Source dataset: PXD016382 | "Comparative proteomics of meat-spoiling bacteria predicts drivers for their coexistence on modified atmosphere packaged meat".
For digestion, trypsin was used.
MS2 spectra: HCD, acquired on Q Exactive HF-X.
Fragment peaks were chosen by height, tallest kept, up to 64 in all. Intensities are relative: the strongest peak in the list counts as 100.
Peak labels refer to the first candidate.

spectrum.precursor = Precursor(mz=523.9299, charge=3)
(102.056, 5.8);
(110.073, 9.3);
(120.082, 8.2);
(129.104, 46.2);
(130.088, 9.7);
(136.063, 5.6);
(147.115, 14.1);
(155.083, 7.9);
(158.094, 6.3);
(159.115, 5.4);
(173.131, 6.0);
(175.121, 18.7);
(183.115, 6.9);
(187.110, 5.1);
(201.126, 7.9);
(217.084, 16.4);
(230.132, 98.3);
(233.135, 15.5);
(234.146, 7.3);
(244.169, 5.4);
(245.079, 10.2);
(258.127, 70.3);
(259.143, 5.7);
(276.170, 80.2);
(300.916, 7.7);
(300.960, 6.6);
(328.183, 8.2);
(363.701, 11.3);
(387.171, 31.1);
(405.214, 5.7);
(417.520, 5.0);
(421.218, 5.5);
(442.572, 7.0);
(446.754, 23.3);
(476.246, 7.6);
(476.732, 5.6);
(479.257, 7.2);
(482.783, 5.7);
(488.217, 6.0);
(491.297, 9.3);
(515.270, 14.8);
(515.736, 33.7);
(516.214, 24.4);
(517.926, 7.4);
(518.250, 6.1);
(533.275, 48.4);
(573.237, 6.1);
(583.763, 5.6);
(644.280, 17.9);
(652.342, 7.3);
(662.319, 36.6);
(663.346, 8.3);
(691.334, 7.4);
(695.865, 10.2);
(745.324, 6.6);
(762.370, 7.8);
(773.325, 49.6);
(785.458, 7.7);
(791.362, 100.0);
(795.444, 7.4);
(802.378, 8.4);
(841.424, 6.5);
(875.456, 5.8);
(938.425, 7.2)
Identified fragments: 147.115 y1 +K; 234.146 y2 +S; 328.183 y6 2+; 363.701 y7 2+ +A; 841.424 y8 +N(+0.98); 421.218 y8 2+; 663.346 y12 2+; 442.572 y12 3+; 245.079 b2 +DE; 583.763 b10 2+; 129.104 y1-H2O; 130.088 y1-NH3; 476.732 y9-NH3 2+; 533.275 y10-NH3 2+; 217.084 a2; 517.926 precursor-H2O 3+; 518.250 precursor-NH3 3+; 102.056 Imm-E; 110.073 Imm-H
First choice: DEDKLQN(+0.98)AHNVASK
Chance of being right: 98%
Calculated monoisotopic mass: 1568.7431 Da | Precursor mass error: +15.8 ppm | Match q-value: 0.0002 | Observed mass: 1568.768 Da | Order not fixed by the main ion series: D1-E2, D3-Q6, H9-N10, V11-A12